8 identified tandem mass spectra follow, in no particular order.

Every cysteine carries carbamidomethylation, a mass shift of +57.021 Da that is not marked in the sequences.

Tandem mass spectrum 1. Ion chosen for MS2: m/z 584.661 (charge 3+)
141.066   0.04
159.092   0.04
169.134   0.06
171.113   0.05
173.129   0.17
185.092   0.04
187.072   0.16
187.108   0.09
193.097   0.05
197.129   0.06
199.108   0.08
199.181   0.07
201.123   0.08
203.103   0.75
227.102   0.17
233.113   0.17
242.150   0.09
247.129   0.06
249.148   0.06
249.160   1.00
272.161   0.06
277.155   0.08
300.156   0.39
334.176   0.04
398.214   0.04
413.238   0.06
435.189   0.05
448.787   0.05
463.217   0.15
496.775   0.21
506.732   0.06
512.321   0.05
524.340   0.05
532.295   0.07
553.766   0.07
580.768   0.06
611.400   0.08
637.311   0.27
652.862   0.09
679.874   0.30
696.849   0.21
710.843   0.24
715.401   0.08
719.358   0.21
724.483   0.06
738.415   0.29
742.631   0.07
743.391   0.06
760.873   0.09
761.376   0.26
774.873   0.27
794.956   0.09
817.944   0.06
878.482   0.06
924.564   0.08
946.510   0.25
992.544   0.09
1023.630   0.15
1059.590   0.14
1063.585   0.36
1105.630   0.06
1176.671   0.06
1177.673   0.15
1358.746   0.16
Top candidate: YIGEIIGKRGIVGYDV
Confidence: near certain
Mods: none; Share of listed intensity explained: 32%; Taxon: Mus musculus; Order not shown by the fragments: G7-K8, R9-Y14
Assigned peaks:
141.066   0.04 ?
159.092   0.04 ?
169.134   0.06 ?
171.113   0.05 ?
173.129   0.17 ?
185.092   0.04 ?
187.072   0.16 ?
187.108   0.09 ?
193.097   0.05 ?
197.129   0.06 ?
199.108   0.08 ?
199.181   0.07 ?
201.123   0.08 ?
203.103   0.75 ?
227.102   0.17 ?
233.113   0.17 y2
242.150   0.09 ?
247.129   0.06 ?
249.148   0.06 ?
249.160   1.00 a2
272.161   0.06 ?
277.155   0.08 b2
300.156   0.39 int IGE
334.176   0.04 b3
398.214   0.04 ?
413.238   0.06 int IGEI
435.189   0.05 y4-18
448.787   0.05 ?
463.217   0.15 b4
496.775   0.21 ?
506.732   0.06 ?
512.321   0.05 ?
524.340   0.05 ?
532.295   0.07 y10(2+)
553.766   0.07 ?
580.768   0.06 ?
611.400   0.08 ?
637.311   0.27 ?
652.862   0.09 ?
679.874   0.30 ?
696.849   0.21 ?
710.843   0.24 ?
715.401   0.08 ?
719.358   0.21 ?
724.483   0.06 ?
738.415   0.29 y14(2+)
742.631   0.07 ?
743.391   0.06 ?
760.873   0.09 ?
761.376   0.26 ?
774.873   0.27 ?
794.956   0.09 y15(2+)
817.944   0.06 b15(2+)
878.482   0.06 y8
924.564   0.08 ?
946.510   0.25 ?
992.544   0.09 ?
1023.630   0.15 ?
1059.590   0.14 ?
1063.585   0.36 y10
1105.630   0.06 ?
1176.671   0.06 y11
1177.673   0.15 ?
1358.746   0.16 ?

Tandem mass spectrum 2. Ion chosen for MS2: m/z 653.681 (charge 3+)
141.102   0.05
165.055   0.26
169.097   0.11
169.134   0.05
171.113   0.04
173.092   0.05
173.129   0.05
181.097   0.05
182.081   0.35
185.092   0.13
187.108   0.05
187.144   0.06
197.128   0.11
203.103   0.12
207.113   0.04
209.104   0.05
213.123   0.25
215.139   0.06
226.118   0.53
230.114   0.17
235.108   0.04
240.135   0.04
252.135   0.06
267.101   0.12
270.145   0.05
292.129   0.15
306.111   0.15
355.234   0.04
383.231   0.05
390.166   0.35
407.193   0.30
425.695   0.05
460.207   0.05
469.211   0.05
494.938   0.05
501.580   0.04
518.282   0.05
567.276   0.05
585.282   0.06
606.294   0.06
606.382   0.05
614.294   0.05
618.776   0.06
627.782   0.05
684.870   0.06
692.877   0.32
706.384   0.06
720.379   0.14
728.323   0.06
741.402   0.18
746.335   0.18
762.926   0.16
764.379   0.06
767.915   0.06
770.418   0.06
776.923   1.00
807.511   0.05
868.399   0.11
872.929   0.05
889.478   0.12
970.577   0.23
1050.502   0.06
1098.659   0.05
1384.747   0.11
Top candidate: [Gln->pyro-Glu]-QDDLKYKKPTALPAPQY
Confidence: very likely
Mods: cyclisation to pyroglutamate on the N-terminus; Share of listed intensity explained: 43%; Taxon: Mus musculus; Order not shown by the fragments: Q1-Y6, K7-L12, P15-Q16
Assigned peaks:
141.102   0.05 ?
165.055   0.26 ?
169.097   0.11 ?
169.134   0.05 ?
171.113   0.04 ?
173.092   0.05 ?
173.129   0.05 ?
181.097   0.05 ?
182.081   0.35 y1
185.092   0.13 ?
187.108   0.05 ?
187.144   0.06 ?
197.128   0.11 ?
203.103   0.12 ?
207.113   0.04 ?
209.104   0.05 ?
213.123   0.25 ?
215.139   0.06 ?
226.118   0.53 ?
230.114   0.17 ?
235.108   0.04 ?
240.135   0.04 ?
252.135   0.06 int PTA-18
267.101   0.12 ?
270.145   0.05 int PTA
292.129   0.15 y2-18
306.111   0.15 ?
355.234   0.04 ?
383.231   0.05 int PTAL
390.166   0.35 y3-17
407.193   0.30 y3
425.695   0.05 ?
460.207   0.05 ?
469.211   0.05 ?
494.938   0.05 ?
501.580   0.04 ?
518.282   0.05 ?
567.276   0.05 ?
585.282   0.06 ?
606.294   0.06 ?
606.382   0.05 ?
614.294   0.05 ?
618.776   0.06 ?
627.782   0.05 ?
684.870   0.06 ?
692.877   0.32 b12(2+)
706.384   0.06 ?
720.379   0.14 ?
728.323   0.06 b6-18
741.402   0.18 b13(2+)
746.335   0.18 b6
762.926   0.16 ?
764.379   0.06 ?
767.915   0.06 b14-18(2+)
770.418   0.06 ?
776.923   1.00 b14(2+)
807.511   0.05 ?
868.399   0.11 ?
872.929   0.05 ?
889.478   0.12 b16(2+)
970.577   0.23 ?
1050.502   0.06 ?
1098.659   0.05 ?
1384.747   0.11 b12

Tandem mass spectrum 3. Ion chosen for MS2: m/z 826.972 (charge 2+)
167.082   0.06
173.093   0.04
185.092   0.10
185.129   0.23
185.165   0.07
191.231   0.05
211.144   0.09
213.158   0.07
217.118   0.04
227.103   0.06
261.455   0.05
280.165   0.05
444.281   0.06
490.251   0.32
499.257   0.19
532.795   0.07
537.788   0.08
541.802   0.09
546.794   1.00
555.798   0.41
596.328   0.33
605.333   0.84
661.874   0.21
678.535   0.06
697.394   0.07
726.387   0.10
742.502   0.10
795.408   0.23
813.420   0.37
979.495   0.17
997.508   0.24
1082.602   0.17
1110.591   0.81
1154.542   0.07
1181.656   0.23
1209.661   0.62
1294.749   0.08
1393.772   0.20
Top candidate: ELQRQASPSIVIALAG
Confidence: very likely
Mods: none; Share of listed intensity explained: 88%; Taxon: Mus musculus; Order not shown by the fragments: E1-A6, P8-S9, L14-G16
Assigned peaks:
167.082   0.06 int SP-18
173.093   0.04 ?
185.092   0.10 int SP
185.129   0.23 int IA
185.165   0.07 int IV-28
191.231   0.05 ?
211.144   0.09 ?
213.158   0.07 int IV
217.118   0.04 ?
227.103   0.06 ?
261.455   0.05 ?
280.165   0.05 ?
444.281   0.06 y5
490.251   0.32 b9-18(2+)
499.257   0.19 b9(2+)
532.795   0.07 ?
537.788   0.08 ?
541.802   0.09 ?
546.794   1.00 b10-18(2+)
555.798   0.41 b10(2+)
596.328   0.33 b11-18(2+)
605.333   0.84 b11(2+)
661.874   0.21 b12(2+)
678.535   0.06 ?
697.394   0.07 b13(2+)
726.387   0.10 b6
742.502   0.10 ?
795.408   0.23 b7-18
813.420   0.37 b7
979.495   0.17 b9-18
997.508   0.24 b9
1082.602   0.17 a10
1110.591   0.81 b10
1154.542   0.07 ?
1181.656   0.23 a11
1209.661   0.62 b11
1294.749   0.08 ?
1393.772   0.20 b13

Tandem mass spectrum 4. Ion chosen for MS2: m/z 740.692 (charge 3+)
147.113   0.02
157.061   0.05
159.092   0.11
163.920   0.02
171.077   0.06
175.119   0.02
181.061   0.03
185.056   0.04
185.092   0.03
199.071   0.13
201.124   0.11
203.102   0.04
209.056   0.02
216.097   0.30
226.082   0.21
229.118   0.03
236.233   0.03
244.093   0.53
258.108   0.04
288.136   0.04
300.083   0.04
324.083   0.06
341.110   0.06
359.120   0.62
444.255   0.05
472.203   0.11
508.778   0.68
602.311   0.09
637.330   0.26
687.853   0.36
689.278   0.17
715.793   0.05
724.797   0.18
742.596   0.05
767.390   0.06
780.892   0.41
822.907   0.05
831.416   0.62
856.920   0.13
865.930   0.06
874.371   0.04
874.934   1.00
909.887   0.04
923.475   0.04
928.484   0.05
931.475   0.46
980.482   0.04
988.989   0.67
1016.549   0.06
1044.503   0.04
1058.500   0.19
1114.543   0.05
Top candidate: NEDLSTWTAADAAAEITRRE
Confidence: very likely
Mods: none; Share of listed intensity explained: 81%; Taxon: Mus musculus; Order not shown by the fragments: N1-E2, A9-D11, A12-E20
Assigned peaks:
147.113   0.02 ?
157.061   0.05 ?
159.092   0.11 imm. W
163.920   0.02 ?
171.077   0.06 ?
175.119   0.02 ?
181.061   0.03 ?
185.056   0.04 ?
185.092   0.03 ?
199.071   0.13 ?
201.124   0.11 int LS
203.102   0.04 ?
209.056   0.02 ?
216.097   0.30 a2
226.082   0.21 b2-18
229.118   0.03 int DL
236.233   0.03 ?
244.093   0.53 b2
258.108   0.04 int AAD
288.136   0.04 int TW
300.083   0.04 ?
324.083   0.06 ?
341.110   0.06 b3-18
359.120   0.62 b3
444.255   0.05 ?
472.203   0.11 b4
508.778   0.68 y9(2+)
602.311   0.09 ?
637.330   0.26 y12(2+)
687.853   0.36 y13(2+)
689.278   0.17 ?
715.793   0.05 ?
724.797   0.18 ?
742.596   0.05 ?
767.390   0.06 ?
780.892   0.41 y14(2+)
822.907   0.05 y15-17(2+)
831.416   0.62 y15(2+)
856.920   0.13 ?
865.930   0.06 y16-18(2+)
874.371   0.04 ?
874.934   1.00 y16(2+)
909.887   0.04 ?
923.475   0.04 ?
928.484   0.05 y8-17
931.475   0.46 y17(2+)
980.482   0.04 y18-17(2+)
988.989   0.67 y18(2+)
1016.549   0.06 y9
1044.503   0.04 y19-18(2+)
1058.500   0.19 ?
1114.543   0.05 y10-17

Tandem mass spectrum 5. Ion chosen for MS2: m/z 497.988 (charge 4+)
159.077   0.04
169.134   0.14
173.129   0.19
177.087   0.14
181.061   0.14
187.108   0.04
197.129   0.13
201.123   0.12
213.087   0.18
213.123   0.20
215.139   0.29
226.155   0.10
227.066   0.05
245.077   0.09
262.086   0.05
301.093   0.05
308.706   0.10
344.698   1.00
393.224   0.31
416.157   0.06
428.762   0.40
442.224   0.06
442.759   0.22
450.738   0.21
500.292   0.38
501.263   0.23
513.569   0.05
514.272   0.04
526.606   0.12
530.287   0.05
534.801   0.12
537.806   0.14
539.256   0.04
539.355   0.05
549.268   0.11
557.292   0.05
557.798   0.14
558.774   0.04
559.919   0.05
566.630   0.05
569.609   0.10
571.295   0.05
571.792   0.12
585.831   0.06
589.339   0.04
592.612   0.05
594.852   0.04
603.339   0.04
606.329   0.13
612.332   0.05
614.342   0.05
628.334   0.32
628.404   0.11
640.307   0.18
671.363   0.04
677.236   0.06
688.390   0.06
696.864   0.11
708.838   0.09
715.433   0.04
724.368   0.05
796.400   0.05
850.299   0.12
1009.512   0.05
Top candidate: NM[Oxidation]HYDTPDIRRFDPVP
Confidence: very likely
Mods: oxidation on M2; Share of listed intensity explained: 15%; Taxon: Mus musculus; Order not shown by the fragments: N1-M2, H3-D5, I9-D13, V15-P16
Assigned peaks:
159.077   0.04 ?
169.134   0.14 ?
173.129   0.19 ?
177.087   0.14 ?
181.061   0.14 ?
187.108   0.04 ?
197.129   0.13 y2-18
201.123   0.12 ?
213.087   0.18 ?
213.123   0.20 ?
215.139   0.29 y2
226.155   0.10 ?
227.066   0.05 ?
245.077   0.09 ?
262.086   0.05 b2
301.093   0.05 ?
308.706   0.10 ?
344.698   1.00 ?
393.224   0.31 ?
416.157   0.06 ?
428.762   0.40 ?
442.224   0.06 ?
442.759   0.22 ?
450.738   0.21 ?
500.292   0.38 y8(2+)
501.263   0.23 ?
513.569   0.05 ?
514.272   0.04 ?
526.606   0.12 ?
530.287   0.05 ?
534.801   0.12 ?
537.806   0.14 ?
539.256   0.04 ?
539.355   0.05 ?
549.268   0.11 ?
557.292   0.05 ?
557.798   0.14 y9(2+)
558.774   0.04 ?
559.919   0.05 b13(3+)
566.630   0.05 ?
569.609   0.10 ?
571.295   0.05 ?
571.792   0.12 ?
585.831   0.06 ?
589.339   0.04 ?
592.612   0.05 ?
594.852   0.04 ?
603.339   0.04 ?
606.329   0.13 y10(2+)
612.332   0.05 ?
614.342   0.05 ?
628.334   0.32 ?
628.404   0.11 ?
640.307   0.18 ?
671.363   0.04 ?
677.236   0.06 b5
688.390   0.06 ?
696.864   0.11 ?
708.838   0.09 ?
715.433   0.04 ?
724.368   0.05 ?
796.400   0.05 ?
850.299   0.12 ?
1009.512   0.05 ?

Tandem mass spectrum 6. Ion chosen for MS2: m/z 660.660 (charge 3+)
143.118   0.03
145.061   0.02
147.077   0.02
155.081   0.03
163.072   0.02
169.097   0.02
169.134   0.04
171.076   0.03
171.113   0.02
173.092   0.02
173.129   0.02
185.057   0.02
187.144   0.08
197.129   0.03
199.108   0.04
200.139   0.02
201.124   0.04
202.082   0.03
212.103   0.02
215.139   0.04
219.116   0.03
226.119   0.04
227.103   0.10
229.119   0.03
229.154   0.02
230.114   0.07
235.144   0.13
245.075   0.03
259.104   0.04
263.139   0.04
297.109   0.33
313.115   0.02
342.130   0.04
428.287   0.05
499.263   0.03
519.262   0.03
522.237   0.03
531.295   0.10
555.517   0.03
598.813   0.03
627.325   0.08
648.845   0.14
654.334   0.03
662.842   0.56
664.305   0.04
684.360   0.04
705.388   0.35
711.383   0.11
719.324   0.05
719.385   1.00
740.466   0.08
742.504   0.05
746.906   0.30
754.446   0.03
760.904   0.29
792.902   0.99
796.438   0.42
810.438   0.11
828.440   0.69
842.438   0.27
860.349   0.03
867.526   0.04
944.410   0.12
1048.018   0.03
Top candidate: AVTRSYYRGAAGALM[Oxidation]VYD
Confidence: very likely
Mods: oxidation on M15; Share of listed intensity explained: 47%; Taxon: Mus musculus; Order not shown by the fragments: A1-V2, T3-R8, G9-A11, Y17-D18
Assigned peaks:
143.118   0.03 a2
145.061   0.02 ?
147.077   0.02 ?
155.081   0.03 ?
163.072   0.02 ?
169.097   0.02 ?
169.134   0.04 ?
171.076   0.03 ?
171.113   0.02 b2
173.092   0.02 ?
173.129   0.02 int VT-28
185.057   0.02 ?
187.144   0.08 ?
197.129   0.03 ?
199.108   0.04 ?
200.139   0.02 ?
201.124   0.04 int VT
202.082   0.03 ?
212.103   0.02 ?
215.139   0.04 ?
219.116   0.03 ?
226.119   0.04 ?
227.103   0.10 ?
229.119   0.03 ?
229.154   0.02 ?
230.114   0.07 ?
235.144   0.13 int VY-28
245.075   0.03 ?
259.104   0.04 ?
263.139   0.04 int VY
297.109   0.33 y2
313.115   0.02 ?
342.130   0.04 ?
428.287   0.05 ?
499.263   0.03 b8(2+)
519.262   0.03 b9-17(2+)
522.237   0.03 ?
531.295   0.10 ?
555.517   0.03 ?
598.813   0.03 b11(2+)
627.325   0.08 b12(2+)
648.845   0.14 ?
654.334   0.03 b13-17(2+)
662.842   0.56 b13(2+)
664.305   0.04 ?
684.360   0.04 ?
705.388   0.35 ?
711.383   0.11 ?
719.324   0.05 ?
719.385   1.00 b14(2+)
740.466   0.08 ?
742.504   0.05 ?
746.906   0.30 ?
754.446   0.03 ?
760.904   0.29 ?
792.902   0.99 b15(2+)
796.438   0.42 ?
810.438   0.11 ?
828.440   0.69 ?
842.438   0.27 b16(2+)
860.349   0.03 ?
867.526   0.04 ?
944.410   0.12 ?
1048.018   0.03 ?

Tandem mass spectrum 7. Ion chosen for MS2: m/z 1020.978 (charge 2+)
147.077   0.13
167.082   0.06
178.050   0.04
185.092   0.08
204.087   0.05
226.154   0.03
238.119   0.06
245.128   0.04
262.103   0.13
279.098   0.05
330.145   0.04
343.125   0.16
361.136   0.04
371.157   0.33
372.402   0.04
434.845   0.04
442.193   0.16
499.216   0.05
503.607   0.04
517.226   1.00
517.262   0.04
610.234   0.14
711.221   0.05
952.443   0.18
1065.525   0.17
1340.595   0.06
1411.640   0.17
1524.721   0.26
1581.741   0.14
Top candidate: SDGTVPFWAHAGNAIPSADQ
Confidence: very likely
Mods: none; Share of listed intensity explained: 74%; Taxon: Mus musculus; Order not shown by the fragments: S1-T4, P6-N13, P16-A18
Assigned peaks:
147.077   0.13 y1
167.082   0.06 int PS-18
178.050   0.04 ?
185.092   0.08 int PS
204.087   0.05 ?
226.154   0.03 ?
238.119   0.06 ?
245.128   0.04 int PF
262.103   0.13 y2
279.098   0.05 ?
330.145   0.04 ?
343.125   0.16 b4-18
361.136   0.04 b4
371.157   0.33 int PSAD
372.402   0.04 ?
434.845   0.04 ?
442.193   0.16 b5-18
499.216   0.05 y5-18
503.607   0.04 ?
517.226   1.00 y5
517.262   0.04 ?
610.234   0.14 ?
711.221   0.05 ?
952.443   0.18 ?
1065.525   0.17 ?
1340.595   0.06 b13
1411.640   0.17 b14
1524.721   0.26 b15
1581.741   0.14 y15

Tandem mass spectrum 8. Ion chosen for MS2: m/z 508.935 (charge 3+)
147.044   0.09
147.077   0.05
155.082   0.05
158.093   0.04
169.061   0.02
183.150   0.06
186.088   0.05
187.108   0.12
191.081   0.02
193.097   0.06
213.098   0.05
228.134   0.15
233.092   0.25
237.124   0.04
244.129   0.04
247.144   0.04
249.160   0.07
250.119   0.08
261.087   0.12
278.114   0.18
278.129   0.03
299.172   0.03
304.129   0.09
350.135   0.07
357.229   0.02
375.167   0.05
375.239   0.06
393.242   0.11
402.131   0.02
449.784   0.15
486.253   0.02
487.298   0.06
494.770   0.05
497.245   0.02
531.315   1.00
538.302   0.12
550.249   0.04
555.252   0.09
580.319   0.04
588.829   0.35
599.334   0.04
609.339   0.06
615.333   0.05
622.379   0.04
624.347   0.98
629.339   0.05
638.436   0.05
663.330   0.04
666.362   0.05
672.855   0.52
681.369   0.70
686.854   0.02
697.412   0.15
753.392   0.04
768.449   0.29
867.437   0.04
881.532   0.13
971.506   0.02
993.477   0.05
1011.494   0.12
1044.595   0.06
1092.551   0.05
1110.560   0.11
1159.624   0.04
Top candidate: YNADYLAARARLAG
Confidence: near certain
Mods: none; Share of listed intensity explained: 67%; Order not shown by the fragments: A7-R9, A10-L12, A13-G14
Assigned peaks:
147.044   0.09 ?
147.077   0.05 y2
155.082   0.05 ?
158.093   0.04 int NA-28
169.061   0.02 ?
183.150   0.06 ?
186.088   0.05 int NA
187.108   0.12 ?
191.081   0.02 ?
193.097   0.06 ?
213.098   0.05 ?
228.134   0.15 ?
233.092   0.25 ?
237.124   0.04 ?
244.129   0.04 ?
247.144   0.04 ?
249.160   0.07 ?
250.119   0.08 a2
261.087   0.12 b2-17
278.114   0.18 b2
278.129   0.03 ?
299.172   0.03 ?
304.129   0.09 ?
350.135   0.07 int ADY
357.229   0.02 ?
375.167   0.05 ?
375.239   0.06 ?
393.242   0.11 y8(2+)
402.131   0.02 ?
449.784   0.15 y9(2+)
486.253   0.02 ?
487.298   0.06 y5
494.770   0.05 ?
497.245   0.02 ?
531.315   1.00 y10(2+)
538.302   0.12 ?
550.249   0.04 ?
555.252   0.09 ?
580.319   0.04 y11-17(2+)
588.829   0.35 y11(2+)
599.334   0.04 ?
609.339   0.06 ?
615.333   0.05 ?
622.379   0.04 ?
624.347   0.98 y12(2+)
629.339   0.05 ?
638.436   0.05 ?
663.330   0.04 ?
666.362   0.05 ?
672.855   0.52 y13-17(2+)
681.369   0.70 y13(2+)
686.854   0.02 ?
697.412   0.15 y7-17
753.392   0.04 ?
768.449   0.29 y8-17
867.437   0.04 ?
881.532   0.13 y9-17
971.506   0.02 ?
993.477   0.05 ?
1011.494   0.12 ?
1044.595   0.06 y10-17
1092.551   0.05 ?
1110.560   0.11 ?
1159.624   0.04 y11-17

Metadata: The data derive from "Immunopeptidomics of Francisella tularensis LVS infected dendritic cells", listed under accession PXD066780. The study identifies MHC class II peptides from Francisella tularensis presented by mouse bone marrow-derived dendritic cells infected with the LVS strain or its dsbA deletion mutant, with lipopolysaccharide-stimulated uninfected cells as controls. It also compares the proteomes of in vitro cultured LVS and LVS dsbA mutant bacteria by label-free quantitation. Digestion protocol: none (no protease). Data were collected on Q Exactive.